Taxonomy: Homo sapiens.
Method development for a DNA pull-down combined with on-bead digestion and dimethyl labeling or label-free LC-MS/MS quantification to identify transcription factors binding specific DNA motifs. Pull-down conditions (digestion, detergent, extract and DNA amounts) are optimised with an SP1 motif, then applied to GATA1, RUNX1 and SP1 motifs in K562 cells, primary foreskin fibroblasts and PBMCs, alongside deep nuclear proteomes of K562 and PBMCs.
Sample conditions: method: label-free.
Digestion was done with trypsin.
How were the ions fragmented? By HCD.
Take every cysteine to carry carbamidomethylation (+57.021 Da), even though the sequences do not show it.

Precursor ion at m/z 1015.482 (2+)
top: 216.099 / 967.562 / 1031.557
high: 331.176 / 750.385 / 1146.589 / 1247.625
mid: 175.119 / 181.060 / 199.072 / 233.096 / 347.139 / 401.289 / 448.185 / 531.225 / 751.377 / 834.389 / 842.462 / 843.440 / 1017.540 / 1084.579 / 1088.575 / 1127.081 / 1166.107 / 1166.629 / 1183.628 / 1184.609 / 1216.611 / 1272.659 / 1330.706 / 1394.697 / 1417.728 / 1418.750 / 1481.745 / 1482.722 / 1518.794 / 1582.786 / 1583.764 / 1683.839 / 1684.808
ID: SQMTTSFTDPAISM[Oxidation]DLLR
Assignment confidence: confident, 99%
Could also be: -
Theoretical neutral mass: 2028.9496 Da
Share of listed intensity explained: 77%
Backbone bonds with an ion: 11 of 17
Protein match: Deoxynucleotidyltransferase terminal-interacting protein 1 (DNTTIP1, Q9H147)
Neutral mass: 2028.949 Da
Peaks accounted for:
175.12,y1
199.07,b2-NH3
216.10,b2
233.10,internal MT
347.14,b3
401.29,y3
448.19,b4
531.23,b5-H2O
750.39,y6
967.56,y9-CH4SO
1031.56,y9
1146.59,y10
1183.63,y11-CH4SO
1247.63,y11
1330.71,y12-CH4SO
1394.70,y12
1417.73,y13-CH4SO
1481.75,y13
1518.79,y14-CH4SO
1582.79,y14
1683.84,y15